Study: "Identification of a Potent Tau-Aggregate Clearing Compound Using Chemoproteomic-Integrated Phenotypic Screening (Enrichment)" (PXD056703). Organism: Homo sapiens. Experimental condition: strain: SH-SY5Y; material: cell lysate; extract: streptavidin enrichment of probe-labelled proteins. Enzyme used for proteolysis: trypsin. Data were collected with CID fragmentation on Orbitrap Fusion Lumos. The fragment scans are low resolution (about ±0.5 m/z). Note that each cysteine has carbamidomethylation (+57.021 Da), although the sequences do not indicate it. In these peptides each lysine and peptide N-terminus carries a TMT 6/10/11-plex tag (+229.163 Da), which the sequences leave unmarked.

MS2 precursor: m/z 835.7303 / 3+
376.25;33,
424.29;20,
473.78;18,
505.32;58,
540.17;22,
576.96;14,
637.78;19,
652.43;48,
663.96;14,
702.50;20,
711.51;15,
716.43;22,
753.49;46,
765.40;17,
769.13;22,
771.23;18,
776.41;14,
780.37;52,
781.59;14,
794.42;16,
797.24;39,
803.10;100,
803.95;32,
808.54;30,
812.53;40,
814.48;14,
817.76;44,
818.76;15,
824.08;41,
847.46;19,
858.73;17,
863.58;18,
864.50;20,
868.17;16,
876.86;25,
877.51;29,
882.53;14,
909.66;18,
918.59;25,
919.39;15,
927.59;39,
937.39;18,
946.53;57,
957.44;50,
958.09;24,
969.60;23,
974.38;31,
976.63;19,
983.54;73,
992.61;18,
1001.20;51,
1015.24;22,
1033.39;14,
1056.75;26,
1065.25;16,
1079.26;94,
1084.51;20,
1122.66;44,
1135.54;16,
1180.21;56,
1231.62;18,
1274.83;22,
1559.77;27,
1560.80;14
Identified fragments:
y10	1135.54
y14	1559.77
y14++	780.37
y16++ +GV	858.73
b7	847.46
b8 +V	946.53
b15++	864.50
b17++ +GE	957.44
b18++ +D	1015.24
b19++ +Q	1079.26
b20++ +S	1122.66
b21++ +D	1180.21
a8	918.59
y14 isotope	1560.80
Rank 1: SIM(ox)AAAGVPVVEGYHGEDQSDQ, high, 99%
PTMs: oxidation on M3
Molecular formula: C103[13C]4H166N27[15N]O39S
Calculated mass: 2504.1692 Da
Cleavages seen: 10 of 21
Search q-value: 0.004
Organism: Homo sapiens
Measured neutral mass: 2504.169 Da
Order not shown by the fragments: S1-A6, P9-E12, G13-H15, G16-E17